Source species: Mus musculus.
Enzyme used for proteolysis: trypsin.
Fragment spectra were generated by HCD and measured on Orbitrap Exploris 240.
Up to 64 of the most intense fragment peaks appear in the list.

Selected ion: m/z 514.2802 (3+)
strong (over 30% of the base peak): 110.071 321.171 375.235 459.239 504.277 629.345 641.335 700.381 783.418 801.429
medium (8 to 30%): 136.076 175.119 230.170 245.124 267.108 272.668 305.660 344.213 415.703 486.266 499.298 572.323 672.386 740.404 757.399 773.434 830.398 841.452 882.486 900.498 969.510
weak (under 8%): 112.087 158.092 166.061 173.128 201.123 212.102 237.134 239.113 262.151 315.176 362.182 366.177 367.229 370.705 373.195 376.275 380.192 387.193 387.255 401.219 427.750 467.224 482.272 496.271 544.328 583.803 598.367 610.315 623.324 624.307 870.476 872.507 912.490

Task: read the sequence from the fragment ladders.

The precursor at m/z 514.2802, charge 3+, has a neutral mass of 1539.819 Da.

Stepping through the y ions from the C-terminus, beginning from water plus a proton (19.018):
y1 175.119: +156.101 = R
y2 262.151: +87.032 = S
y3 375.235: +113.084 = L/I
y4 504.277: +129.042 = E
y5 641.335: +137.058 = H
y6 740.404: +99.069 = V
y7 841.452: +101.048 = T
y8 912.490: +71.038 = A
y9 969.510: +57.020 = G
Gap from the last y ion to MH+: 571.32 = a gap, left open

b ions in order from the N-terminus, measured from a proton (1.007):
b1 344.213: +343.206 = N with the terminal +229.16
b2 459.239: +115.026 = D
b3 572.323: +113.084 = L/I
b4 629.345: +57.022 = G
b5 700.381: +71.036 = A
b6 801.429: +101.048 = T
b7 900.498: +99.069 = V

For the matched peptide, [+229.1629]-NDIGATVHELSR, the calculated mass is 1539.821 Da. Note that the steps do not separate L from I.

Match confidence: confident
Labelled peaks:
| m/z | ion |
|---|---|
| 110.071 | imm. H |
| 112.087 | imm. R-NH3 |
| 158.092 | y1-NH3 |
| 173.128 | internal TV-CO |
| 175.119 | y1 |
| 201.123 | internal TV |
| 230.170 | intact tag |
| 237.134 | internal VH |
| 239.113 | internal HE-CO |
| 245.124 | y2-NH3 |
| 262.151 | y2 |
| 267.108 | internal HE |
| 321.171 | y5^2 |
| 344.213 | b1 |
| 362.182 | internal HEL-H2O |
| 366.177 | internal VHE |
| 370.705 | y6^2 |
| 375.235 | y3 |
| 380.192 | internal HEL |
| 459.239 | b2 |
| 467.224 | internal TVHE |
| 486.266 | y4-H2O |
| 504.277 | y4 |
| 544.328 | a3 |
| 572.323 | b3 |
| 583.803 | b9^2 |
| 623.324 | y5-H2O |
| 624.307 | y5-NH3 |
| 629.345 | b4 |
| 641.335 | y5 |
| 672.386 | a5 |
| 700.381 | b5 |
| 740.404 | y6 |
| 773.434 | a6 |
| 783.418 | b6-H2O |
| 801.429 | b6 |
| 841.452 | y7 |
| 872.507 | a7 |
| 882.486 | b7-H2O |
| 900.498 | b7 |
| 912.490 | y8 |
| 969.510 | y9 |